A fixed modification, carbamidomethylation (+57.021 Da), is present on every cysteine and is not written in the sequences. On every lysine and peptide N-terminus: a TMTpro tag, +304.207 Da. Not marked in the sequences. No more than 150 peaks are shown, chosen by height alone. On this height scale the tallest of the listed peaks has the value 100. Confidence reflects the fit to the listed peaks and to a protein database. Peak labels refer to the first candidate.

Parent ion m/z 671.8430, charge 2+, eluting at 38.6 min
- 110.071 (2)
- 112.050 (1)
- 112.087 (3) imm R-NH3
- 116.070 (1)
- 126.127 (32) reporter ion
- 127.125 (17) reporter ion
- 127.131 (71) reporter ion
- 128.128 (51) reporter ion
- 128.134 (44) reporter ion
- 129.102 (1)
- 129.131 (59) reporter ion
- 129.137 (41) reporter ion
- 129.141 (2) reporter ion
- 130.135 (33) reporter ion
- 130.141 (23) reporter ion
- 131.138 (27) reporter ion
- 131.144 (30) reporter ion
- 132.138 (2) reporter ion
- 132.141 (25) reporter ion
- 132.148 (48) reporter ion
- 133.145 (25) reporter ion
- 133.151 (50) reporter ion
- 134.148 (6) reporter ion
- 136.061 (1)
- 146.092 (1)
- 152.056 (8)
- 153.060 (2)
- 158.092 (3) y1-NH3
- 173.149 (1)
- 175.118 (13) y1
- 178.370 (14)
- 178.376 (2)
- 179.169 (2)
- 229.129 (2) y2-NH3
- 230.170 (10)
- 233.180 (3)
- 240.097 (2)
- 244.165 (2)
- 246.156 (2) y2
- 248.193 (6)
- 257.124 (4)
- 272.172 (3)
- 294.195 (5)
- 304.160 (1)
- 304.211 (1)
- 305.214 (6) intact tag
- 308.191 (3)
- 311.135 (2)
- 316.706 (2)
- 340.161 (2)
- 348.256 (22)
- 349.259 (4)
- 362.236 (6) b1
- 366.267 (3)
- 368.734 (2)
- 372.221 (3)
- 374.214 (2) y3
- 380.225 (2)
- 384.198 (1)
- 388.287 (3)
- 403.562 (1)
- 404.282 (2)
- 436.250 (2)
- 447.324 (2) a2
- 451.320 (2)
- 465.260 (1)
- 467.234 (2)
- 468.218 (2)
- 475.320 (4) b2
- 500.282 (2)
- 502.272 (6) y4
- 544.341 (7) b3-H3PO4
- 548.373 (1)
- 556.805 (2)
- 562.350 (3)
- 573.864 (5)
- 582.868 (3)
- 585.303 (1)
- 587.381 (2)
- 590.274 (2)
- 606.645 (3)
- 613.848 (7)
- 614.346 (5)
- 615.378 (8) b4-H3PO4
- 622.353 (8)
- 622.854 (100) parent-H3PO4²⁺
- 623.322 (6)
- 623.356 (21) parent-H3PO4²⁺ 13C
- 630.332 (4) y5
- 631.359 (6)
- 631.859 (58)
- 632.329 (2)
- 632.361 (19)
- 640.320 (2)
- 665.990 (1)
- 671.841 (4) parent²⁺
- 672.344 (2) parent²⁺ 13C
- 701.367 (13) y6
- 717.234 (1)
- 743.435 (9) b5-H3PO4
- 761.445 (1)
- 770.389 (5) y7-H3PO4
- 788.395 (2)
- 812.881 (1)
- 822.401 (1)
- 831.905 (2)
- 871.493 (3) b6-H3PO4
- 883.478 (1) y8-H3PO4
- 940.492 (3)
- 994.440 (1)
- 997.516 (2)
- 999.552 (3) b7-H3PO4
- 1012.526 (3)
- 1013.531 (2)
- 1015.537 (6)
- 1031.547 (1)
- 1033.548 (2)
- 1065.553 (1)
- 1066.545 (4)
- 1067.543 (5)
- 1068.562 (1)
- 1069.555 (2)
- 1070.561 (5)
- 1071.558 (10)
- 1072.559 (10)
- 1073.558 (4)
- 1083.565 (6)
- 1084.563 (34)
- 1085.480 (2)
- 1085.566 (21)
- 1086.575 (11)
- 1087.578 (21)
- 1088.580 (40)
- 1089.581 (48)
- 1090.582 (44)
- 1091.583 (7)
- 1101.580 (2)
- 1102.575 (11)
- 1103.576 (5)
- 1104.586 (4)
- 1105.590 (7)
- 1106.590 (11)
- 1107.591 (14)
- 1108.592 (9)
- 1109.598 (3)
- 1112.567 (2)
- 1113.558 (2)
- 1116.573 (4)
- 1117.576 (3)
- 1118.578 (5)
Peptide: GLS(+79.97)AQQQAR (99%)
Modifications: phosphorylation on S3
Chemical formula: C46[13C]7H93N16[15N]2O20P
Precursor mass error: -0.9 ppm
Cleavages seen: 8 of 8
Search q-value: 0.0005
Protein: Chromogranin-A (Chga, P26339)
Location: 223-231
Precursor neutral mass: 1341.671 Da

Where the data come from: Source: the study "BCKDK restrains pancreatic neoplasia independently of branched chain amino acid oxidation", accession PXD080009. Biological source: Mus musculus. Cleaved with trypsin. How were the spectra acquired? On Orbitrap Fusion Lumos, using HCD.